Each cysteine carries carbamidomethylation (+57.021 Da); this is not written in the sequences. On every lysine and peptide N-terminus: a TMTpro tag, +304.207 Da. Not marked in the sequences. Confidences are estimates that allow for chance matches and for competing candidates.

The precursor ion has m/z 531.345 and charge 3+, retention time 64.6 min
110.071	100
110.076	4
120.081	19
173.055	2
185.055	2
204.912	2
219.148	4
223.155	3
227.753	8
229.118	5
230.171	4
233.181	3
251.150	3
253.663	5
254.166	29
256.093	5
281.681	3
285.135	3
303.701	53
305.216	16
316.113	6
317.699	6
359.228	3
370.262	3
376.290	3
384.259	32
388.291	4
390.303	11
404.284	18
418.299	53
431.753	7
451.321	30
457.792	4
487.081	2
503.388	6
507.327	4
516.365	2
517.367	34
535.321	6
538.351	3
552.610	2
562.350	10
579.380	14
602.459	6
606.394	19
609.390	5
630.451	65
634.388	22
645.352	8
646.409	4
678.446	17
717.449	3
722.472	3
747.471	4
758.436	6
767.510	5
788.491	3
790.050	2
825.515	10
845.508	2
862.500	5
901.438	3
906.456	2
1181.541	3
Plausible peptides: {"VLLHFVQK": "99%"}
Mods: only the fixed ones | Formula: C64[13C]14H128N14[15N]4O16 | Backbone bonds with an ion: 7 of 7 | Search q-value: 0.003 | Protein's organism: Homo sapiens
Peak labels: 110.07: immonium H, 120.08: immonium F, 223.16: int LH-CO, 251.15: int LH, 281.68: y2-NH3^2, 285.14: int HF, 305.22: intact tag, 376.29: a1, 384.26: b4^2, 404.28: b1, 451.32: y1, 457.79: b5^2, 507.33: b6^2, 517.37: b2, 562.35: y2-NH3, 579.38: y2, 602.46: a3, 630.45: b3, 678.45: y3, 767.51: b4, 825.52: y4

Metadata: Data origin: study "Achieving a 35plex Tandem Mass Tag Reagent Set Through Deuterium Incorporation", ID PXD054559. Sample organism: Homo sapiens. Experimental condition: material: cells. Peptides were produced with trypsin as the protease. How were the ions fragmented? By HCD.